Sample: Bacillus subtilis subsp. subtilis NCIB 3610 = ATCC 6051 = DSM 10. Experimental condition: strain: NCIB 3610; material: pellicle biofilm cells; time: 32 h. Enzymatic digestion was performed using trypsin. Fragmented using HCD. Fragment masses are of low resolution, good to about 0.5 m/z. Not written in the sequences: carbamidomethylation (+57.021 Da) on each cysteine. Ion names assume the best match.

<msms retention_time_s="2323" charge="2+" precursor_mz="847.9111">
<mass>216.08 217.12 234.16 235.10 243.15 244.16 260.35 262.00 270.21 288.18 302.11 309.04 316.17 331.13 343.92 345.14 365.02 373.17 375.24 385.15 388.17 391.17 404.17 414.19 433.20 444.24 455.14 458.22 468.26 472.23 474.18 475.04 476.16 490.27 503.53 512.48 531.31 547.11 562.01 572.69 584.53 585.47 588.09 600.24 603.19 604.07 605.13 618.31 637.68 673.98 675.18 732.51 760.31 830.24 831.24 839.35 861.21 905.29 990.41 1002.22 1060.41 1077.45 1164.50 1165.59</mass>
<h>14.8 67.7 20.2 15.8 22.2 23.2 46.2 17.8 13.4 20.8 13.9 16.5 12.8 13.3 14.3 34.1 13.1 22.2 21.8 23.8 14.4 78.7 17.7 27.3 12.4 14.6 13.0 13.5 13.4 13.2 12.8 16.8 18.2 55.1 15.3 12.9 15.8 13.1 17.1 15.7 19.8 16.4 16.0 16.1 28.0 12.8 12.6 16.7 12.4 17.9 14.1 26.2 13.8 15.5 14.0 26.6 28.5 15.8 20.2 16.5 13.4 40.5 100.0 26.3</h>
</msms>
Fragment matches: 260.35 (y2), 391.17 (y3), 490.27 (y4), 603.19 (y5), 732.51 (y6), 861.21 (y7), 990.41 (y8), 1077.45 (y9), 1164.50 (y10), 288.18 (b3), 531.31 (b5), 618.31 (b6), 243.15 (y2-NH3), 373.17 (y3-H2O), 472.23 (y4-H2O), 1060.41 (y9-NH3), 270.21 (b3-H2O), 385.15 (b4-H2O), 600.24 (b6-H2O), 604.07 (y5+i), 1165.59 (y10+i)
Proposed sequence: SVTDQSSEEEIVMIK, 0.99
Mods: none; Elemental formula: C70H119N17O29S; Precursor mass error: -0.2 ppm; Intensity explained: 46%; Cleavages seen: 10 of 14; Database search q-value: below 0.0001; Protein match: Stage III sporulation protein AG (spoIIIAG, P49784); Precursor neutral mass: 1693.808 Da